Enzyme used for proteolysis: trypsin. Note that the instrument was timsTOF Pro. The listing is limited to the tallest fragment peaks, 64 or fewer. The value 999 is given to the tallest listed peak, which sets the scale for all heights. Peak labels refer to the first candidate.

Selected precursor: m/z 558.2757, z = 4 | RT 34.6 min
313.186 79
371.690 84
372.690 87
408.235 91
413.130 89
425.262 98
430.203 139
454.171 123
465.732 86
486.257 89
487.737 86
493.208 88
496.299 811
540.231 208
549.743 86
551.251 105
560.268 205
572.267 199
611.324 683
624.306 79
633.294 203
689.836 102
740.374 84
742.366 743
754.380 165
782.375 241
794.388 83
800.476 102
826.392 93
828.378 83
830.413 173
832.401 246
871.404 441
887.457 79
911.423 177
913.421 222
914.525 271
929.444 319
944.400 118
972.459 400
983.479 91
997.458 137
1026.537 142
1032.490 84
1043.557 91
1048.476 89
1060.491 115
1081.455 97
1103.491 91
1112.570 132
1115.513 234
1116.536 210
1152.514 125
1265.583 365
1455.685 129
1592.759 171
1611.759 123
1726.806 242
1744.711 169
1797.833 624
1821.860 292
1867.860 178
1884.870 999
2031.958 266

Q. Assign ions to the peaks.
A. 425.262 (y3), 496.299 (y4), 611.324 (y5), 742.366 (y6), 371.690 (y6++), 871.404 (y7), 972.459 (y8), 1103.491 (y9), 1455.685 (y13), 1611.759 (y14), 1726.806 (y15), 1797.833 (y16), 1884.870 (y17), 2031.958 (y18), 408.235 (y3-NH3), 1867.860 (y17-NH3), 430.203 (internal SADR)

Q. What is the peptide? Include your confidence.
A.
1) VVFSADRPPSAMTEMDAHLR [very high]

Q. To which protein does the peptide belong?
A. Chromosomal replication initiator protein DnaA (dnaA, B8GWW5), residues 281 to 300.

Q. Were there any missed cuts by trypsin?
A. Zero.

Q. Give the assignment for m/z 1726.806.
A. At m/z 1726.806: y15, corresponding to the last 15 residues (DRPPSAMTEMDAHLR), charge 1+.

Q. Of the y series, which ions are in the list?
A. y3, y4, y5, y6, y7, y8, y9, y13, y14, y15, y16, y17 and y18.